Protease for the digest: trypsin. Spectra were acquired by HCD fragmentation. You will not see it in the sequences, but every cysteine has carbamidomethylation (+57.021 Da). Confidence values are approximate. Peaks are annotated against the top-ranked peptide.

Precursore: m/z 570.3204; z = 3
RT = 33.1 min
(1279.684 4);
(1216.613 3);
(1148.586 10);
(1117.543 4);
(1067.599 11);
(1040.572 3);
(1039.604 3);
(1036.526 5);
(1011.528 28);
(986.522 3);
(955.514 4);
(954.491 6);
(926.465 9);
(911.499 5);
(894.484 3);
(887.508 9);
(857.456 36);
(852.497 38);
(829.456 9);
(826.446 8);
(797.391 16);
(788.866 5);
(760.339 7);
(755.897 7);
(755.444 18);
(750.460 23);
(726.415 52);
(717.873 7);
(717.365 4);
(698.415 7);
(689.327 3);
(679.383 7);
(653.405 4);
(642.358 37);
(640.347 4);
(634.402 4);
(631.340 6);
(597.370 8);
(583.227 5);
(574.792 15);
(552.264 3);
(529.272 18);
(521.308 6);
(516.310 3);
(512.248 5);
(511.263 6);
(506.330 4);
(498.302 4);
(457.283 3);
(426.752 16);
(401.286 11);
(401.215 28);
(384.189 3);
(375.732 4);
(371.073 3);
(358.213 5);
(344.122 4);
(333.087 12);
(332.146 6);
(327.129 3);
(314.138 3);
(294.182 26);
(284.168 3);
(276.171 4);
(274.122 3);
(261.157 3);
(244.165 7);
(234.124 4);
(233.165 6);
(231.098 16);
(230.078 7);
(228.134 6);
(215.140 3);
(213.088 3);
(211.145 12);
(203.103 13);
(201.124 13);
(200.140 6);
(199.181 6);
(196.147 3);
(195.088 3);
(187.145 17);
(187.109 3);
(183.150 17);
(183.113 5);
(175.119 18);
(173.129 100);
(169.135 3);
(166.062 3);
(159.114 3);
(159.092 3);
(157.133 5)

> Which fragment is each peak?
175.119 y1; 384.189 y3-NH3; 401.215 y3; 426.752 y7 2+; 498.302 b4; 511.263 y4-H2O; 512.248 y4-NH3; 529.272 y4; 597.370 b5; 642.358 y5; 726.415 b6; 755.444 y6; 829.456 a7; 852.497 y7; 857.456 b7; 1039.604 a9; 1067.599 b9

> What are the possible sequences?
1. LREVVEMPLLQPER | almost certain
Probably co-isolated: ICGDIHGQFYDLLR [z=3] - 274.122 b2; 401.286 y3; 679.383 y5; 826.446 y6; 1011.528 y8; 1148.586 y9